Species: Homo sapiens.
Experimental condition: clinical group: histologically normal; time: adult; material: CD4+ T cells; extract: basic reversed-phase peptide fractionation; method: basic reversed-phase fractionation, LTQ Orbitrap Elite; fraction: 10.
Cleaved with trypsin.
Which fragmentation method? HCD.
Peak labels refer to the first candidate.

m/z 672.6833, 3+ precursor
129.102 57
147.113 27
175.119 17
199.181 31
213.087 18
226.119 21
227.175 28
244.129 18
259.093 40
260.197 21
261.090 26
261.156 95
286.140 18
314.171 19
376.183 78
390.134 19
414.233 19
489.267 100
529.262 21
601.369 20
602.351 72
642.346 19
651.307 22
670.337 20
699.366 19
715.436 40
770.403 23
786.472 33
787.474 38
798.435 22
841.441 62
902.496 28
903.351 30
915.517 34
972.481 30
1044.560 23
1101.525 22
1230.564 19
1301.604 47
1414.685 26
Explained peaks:
y1-18: 129.102
y1: 147.113
internal LI-28: 199.181
internal LI: 227.175
y2-17: 244.129
internal EE: 259.093
internal ME: 261.090
y2: 261.156
internal DLG: 286.140
internal EAL: 314.171
y3: 376.183
internal MEE: 390.134
b3: 414.233
y4: 489.267
b4: 529.262
y5: 602.351
b5: 642.346
b12^2: 651.307
b6: 699.366
y6: 715.436
b7: 770.403
y7: 786.472
b8: 841.441
y8: 915.517
b9: 972.481
y9: 1044.560
b10: 1101.525
b11: 1230.564
b12: 1301.604
b13: 1414.685
Proposed sequence: (+43.01)-KIEDLGAAMEEALILDNK
Est. probability: 99%
Modifications: carbamylation on the N-terminus
Calculated monoisotopic mass: 2015.0245 Da
Intensity explained: 82%
Bonds covered: 15 of 17
Taxon: Homo sapiens